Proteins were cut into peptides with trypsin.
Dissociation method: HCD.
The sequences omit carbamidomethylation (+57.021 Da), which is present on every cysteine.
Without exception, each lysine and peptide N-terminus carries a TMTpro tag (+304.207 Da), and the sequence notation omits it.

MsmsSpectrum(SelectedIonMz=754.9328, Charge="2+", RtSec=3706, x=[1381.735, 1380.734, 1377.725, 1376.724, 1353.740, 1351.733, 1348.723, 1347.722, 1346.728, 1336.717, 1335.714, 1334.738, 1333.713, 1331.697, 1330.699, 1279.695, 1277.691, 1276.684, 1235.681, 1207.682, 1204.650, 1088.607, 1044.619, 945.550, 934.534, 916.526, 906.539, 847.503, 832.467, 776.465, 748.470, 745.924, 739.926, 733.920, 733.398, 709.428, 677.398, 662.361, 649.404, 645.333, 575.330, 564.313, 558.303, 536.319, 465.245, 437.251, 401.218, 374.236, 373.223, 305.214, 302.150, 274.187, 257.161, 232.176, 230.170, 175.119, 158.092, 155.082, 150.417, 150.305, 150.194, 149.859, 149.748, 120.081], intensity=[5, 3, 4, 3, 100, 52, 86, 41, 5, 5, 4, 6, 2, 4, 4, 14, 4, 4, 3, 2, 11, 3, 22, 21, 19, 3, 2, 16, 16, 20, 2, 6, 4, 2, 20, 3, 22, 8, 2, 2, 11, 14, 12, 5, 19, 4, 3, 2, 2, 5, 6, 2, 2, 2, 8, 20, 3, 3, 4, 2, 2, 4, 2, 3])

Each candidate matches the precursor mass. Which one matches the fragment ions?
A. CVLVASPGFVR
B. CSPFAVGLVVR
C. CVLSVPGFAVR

It is A, CVLVASPGFVR.

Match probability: 99%
Assigned peaks:
* 120.081 = imm(F)
* 155.082 = internal PG
* 158.092 = y1-NH3
* 175.119 = y1
* 257.161 = y2-NH3
* 274.187 = y2
* 302.150 = internal PGF
* 305.214 = cleaved tag
* 401.218 = internal PGFV
* 437.251 = a1
* 465.245 = b1
* 536.319 = a2
* 558.303 = y5-NH3
* 564.313 = b2
* 575.330 = y5
* 645.333 = y6-NH3
* 649.404 = a3
* 662.361 = y6
* 677.398 = b3
* 733.398 = y7
* 745.924 = p-H2O^2
* 748.470 = a4
* 776.465 = b4
* 832.467 = y8
* 847.503 = b5
* 906.539 = a6
* 916.526 = b6-H2O
* 934.534 = b6
* 945.550 = y9
* 1044.619 = y10
* 1088.607 = b8
* 1207.682 = a9
* 1235.681 = b9
* 1334.738 = b10